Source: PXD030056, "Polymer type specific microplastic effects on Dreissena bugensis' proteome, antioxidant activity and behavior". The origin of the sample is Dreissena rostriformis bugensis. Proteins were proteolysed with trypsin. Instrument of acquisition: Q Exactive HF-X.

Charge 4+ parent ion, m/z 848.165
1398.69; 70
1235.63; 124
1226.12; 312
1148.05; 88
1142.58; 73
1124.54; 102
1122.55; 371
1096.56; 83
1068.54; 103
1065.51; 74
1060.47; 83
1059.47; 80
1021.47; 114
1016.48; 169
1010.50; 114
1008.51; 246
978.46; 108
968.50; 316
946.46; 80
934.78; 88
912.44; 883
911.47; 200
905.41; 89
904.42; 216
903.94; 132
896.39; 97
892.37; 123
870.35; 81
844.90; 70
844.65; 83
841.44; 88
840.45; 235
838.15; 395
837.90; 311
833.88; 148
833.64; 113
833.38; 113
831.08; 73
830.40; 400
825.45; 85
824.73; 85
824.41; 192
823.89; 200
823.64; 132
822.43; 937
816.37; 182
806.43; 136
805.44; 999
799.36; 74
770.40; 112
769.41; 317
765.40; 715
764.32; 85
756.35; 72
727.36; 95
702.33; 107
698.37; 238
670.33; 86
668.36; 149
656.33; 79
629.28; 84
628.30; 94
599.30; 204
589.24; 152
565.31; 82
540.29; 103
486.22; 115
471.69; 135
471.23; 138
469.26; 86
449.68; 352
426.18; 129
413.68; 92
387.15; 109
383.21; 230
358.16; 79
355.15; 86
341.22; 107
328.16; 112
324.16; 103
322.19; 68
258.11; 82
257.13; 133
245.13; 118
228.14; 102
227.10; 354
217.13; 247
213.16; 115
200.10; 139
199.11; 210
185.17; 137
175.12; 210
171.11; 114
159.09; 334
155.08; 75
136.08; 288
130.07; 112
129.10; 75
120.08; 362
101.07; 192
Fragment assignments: y1+ 175.12, y2+ 322.19, y3+ 469.26, y4+ 540.29, y6+ 668.36, y7+ 765.40, y7++ 383.21, y8+ 822.43, y9+ 1008.51, y10+ 1122.55, y11+ 1235.63, y12+ 1398.69, y16++ 912.44, b2+ 213.16, b3+ 341.22, b5+ 599.30, b6+ 698.37, b7+ 769.41, b8+ 840.45, b9+ 968.50, b10+ 1096.56, y16-NH3++ 903.94, a2+ 185.17, int. GAA 200.10, int. PEP 324.16, int. AQQ 328.16, int. EEV 358.16, int. QEE 387.15, int. PPC[Carbamidomethyl]A 426.18, int. PEPF 471.23, int. VQEE 486.22, int. PPC[Carbamidomethyl]AYL 702.33, immonium Q 101.07, immonium F 120.08, immonium Y 136.08, immonium W 159.09
Suggested sequence: IVQEEVAAQQPEPFPPC[Carbamidomethyl]AYLNWGPGAAFFR
Match probability: 0.99
Modifications: carbamidomethylation on C17; Chemical formula: C158H225N39O43S; Monoisotopic mass: 3388.6339 Da; Explained intensity: 47%; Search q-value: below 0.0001